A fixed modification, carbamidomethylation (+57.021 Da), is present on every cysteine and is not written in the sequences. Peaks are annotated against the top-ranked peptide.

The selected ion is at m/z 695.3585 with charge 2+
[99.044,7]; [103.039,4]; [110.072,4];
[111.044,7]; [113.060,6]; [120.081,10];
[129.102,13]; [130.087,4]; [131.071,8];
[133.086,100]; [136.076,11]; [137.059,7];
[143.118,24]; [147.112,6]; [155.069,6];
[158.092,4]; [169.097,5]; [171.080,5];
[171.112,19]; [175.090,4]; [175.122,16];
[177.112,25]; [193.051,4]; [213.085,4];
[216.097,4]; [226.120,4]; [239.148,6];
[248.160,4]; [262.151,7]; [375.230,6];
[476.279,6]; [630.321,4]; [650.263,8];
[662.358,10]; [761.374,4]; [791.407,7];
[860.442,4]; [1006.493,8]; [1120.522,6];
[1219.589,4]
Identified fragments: 175.122: y1 +R, 262.151: y2 +S, 375.230: y3 +L, 476.279: y4 +T, 662.358: y5 +W, 791.407: y6 +E, 1006.493: y8 +SQ, 1120.522: y9 +N, 1219.589: y10 +V, 171.112: b2 +AV, 158.092: y1-NH3, 143.118: a2
Call: AVVNSQEWTLSR
Probability: 99%
Lower-ranked matches: none in contention
Chemical formula: C60H96N18O20
Monoisotopic mass: 1388.7048 Da
Protein match: Arf-GAP with GTPase, ANK repeat and PH domain-containing protein 2 (Agap2, Q3UHD9)

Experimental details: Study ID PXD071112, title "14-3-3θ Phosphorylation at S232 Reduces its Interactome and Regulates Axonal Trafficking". The sample is from Mus musculus. The proteins were cleaved with trypsin. The instrument in this experiment was LTQ Orbitrap Velos; ions were fragmented by HCD.